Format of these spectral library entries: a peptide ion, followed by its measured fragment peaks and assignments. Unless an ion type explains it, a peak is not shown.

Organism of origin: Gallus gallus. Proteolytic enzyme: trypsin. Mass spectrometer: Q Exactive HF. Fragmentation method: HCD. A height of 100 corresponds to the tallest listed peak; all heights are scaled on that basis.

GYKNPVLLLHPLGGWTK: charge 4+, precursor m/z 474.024
129.102[100] <y1-H2O>
130.086[29] <y1-NH3>
136.076[83] <Imm-Y>
147.113[43] <y1>
159.092[21] <Imm-W>
193.097[29] <a2>
221.093[6] <b2>
248.161[13] <y2>
325.188[5] <int. PLGG>
340.259[5] <int. LLL>
349.186[17] <b3>
364.234[16] <int. LLH>
445.216[10] <b4-H2O>
463.230[66] <b4>
477.318[11] <int. LLLH>
511.266[7] <int. PLGGW>
543.258[15] <b5-NH3>
548.284[12] <y5>
552.318[7] <y10-H2O++>
560.282[21] <b5>
659.347[5] <b6>
661.362[8] <y6>
758.419[79] <y7>
877.468[5] <y8-H2O>
895.485[10] <y8>
1008.552[5] <y9>
Confidence: 99%

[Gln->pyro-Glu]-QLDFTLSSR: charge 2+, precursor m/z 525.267
120.081[100] <Imm-F>
158.092[3] <y1-NH3>
173.129[1] <int. LS-CO>
175.119[12] <y1>
197.128[15] <a2>
201.124[3] <int. LS>
207.112[9] <b2-H2O>
215.139[3] <int. TL>
221.128[3] <int. FT-CO>
225.123[7] <b2>
229.120[1] <int. LD>
231.114[3] <int. FT-H2O>
235.108[15] <int. DF-CO>
245.125[2] <y2-NH3>
249.125[3] <int. FT>
262.151[6] <y2>
263.103[2] <int. DF>
331.174[1] <y3-H2O>
332.158[3] <y3-NH3>
340.151[8] <b3>
346.140[4] <int. DFT-H2O>
349.183[21] <y3>
364.151[2] <int. DFT>
444.256[1] <y4-H2O>
462.268[21] <y4>
545.306[2] <y5-H2O>
563.315[28] <y5>
570.254[4] <b5-H2O>
588.266[3] <b5>
692.371[1] <y6-H2O>
710.382[5] <y6>
825.410[2] <y7>
Confidence: 99%

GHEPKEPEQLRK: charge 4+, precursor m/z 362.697
129.102[100] <y1-H2O>
129.114[6] <Imm-R>
130.086[8] <y1-NH3>
147.113[10] <y1>
167.093[19] <a2>
195.088[39] <b2>
303.212[4] <y2>
306.119[7] <b3-H2O>
324.130[21] <b3>
416.298[6] <y3>
527.329[5] <y4-NH3>
544.357[4] <y4>
673.399[7] <y5>
770.451[4] <y6>
Confidence: 99%

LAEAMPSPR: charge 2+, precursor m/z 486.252
157.097[3] <int. PS-CO>
157.133[77] <a2>
158.092[5] <y1-NH3>
173.092[13] <int. AE-CO>
175.119[44] <y1>
183.077[5] <int. AE-H2O>
185.093[3] <int. PS>
185.128[68] <b2>
201.087[29] <int. AE>
255.145[21] <y2-NH3>
272.124[20] <int. AEA>
272.171[8] <y2>
314.171[18] <b3>
332.127[3] <int. EAM>
359.204[5] <y3>
385.208[10] <b4>
438.248[5] <y4-H2O>
439.232[11] <y4-NH3>
456.257[100] <y4>
587.298[30] <y5>
658.334[48] <y6>
769.370[7] <y7-H2O>
787.377[56] <y7>
858.414[33] <y8>
Confidence: 99%

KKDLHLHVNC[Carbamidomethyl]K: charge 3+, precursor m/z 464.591
129.102[100] <b2++>
130.087[13] <y1-NH3>
133.043[9] <Imm-C(cam)>
147.113[15] <y1>
209.140[5] <int. HV-CO>
214.119[3] <int. VN>
216.135[1] <int. KD-CO>
223.156[6] <int. LH-CO>
237.134[11] <int. HV>
240.172[3] <b2-NH3>
244.131[4] <int. KD>
251.150[19] <int. LH>
257.199[3] <b2>
275.082[3] <int. NC[Carbamidomethyl]>
289.134[3] <y2-H2O>
290.118[2] <y2-NH3>
307.143[20] <y2>
329.163[1] <y5++>
350.218[2] <int. LHV>
351.178[3] <int. HVN>
355.195[2] <b3-NH3>
357.213[4] <int. KDL>
364.235[2] <int. LHL>
366.177[12] <int. DLH>
372.224[2] <b3>
404.161[6] <y3-NH3>
421.187[22] <y3>
479.264[4] <int. DLHL>
485.309[2] <b4>
494.273[10] <int. KDLH>
503.230[2] <y4-NH3>
511.208[1] <int. HVNC[Carbamidomethyl]>
520.255[19] <y4>
594.369[2] <a5>
605.343[3] <b5-NH3>
622.371[5] <b5>
640.294[3] <y5-NH3>
657.313[24] <y5>
753.381[2] <y6-NH3>
770.398[11] <y6>
907.459[4] <y7>
1135.572[3] <y9>
Confidence: 99%

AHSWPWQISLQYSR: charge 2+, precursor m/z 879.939
136.076[14] <Imm-Y>
159.092[6] <Imm-W>
175.119[10] <y1>
181.110[15] <a2>
201.123[2] <int. IS>
209.104[81] <b2>
225.099[6] <int. HS>
256.144[3] <int. WP-CO>
274.120[3] <int. SW>
278.125[24] <b3-H2O>
284.139[4] <int. WP>
296.136[47] <b3>
411.178[3] <int. HSW>
412.198[7] <int. PWQ>
425.219[6] <y3>
454.220[8] <a4>
464.204[10] <b4-H2O>
482.215[6] <b4>
525.286[2] <int. PWQI>
553.273[3] <y4>
666.358[3] <y5>
753.391[13] <y6>
866.477[11] <y7>
994.533[11] <y8>
1180.615[12] <y9>
1259.650[3] <y10-H2O>
1260.642[5] <y10-NH3>
1277.664[100] <y10>
1446.719[2] <y11-NH3>
1463.747[18] <y11>
1532.771[3] <y12-H2O>
1550.778[32] <y12>
Confidence: 99%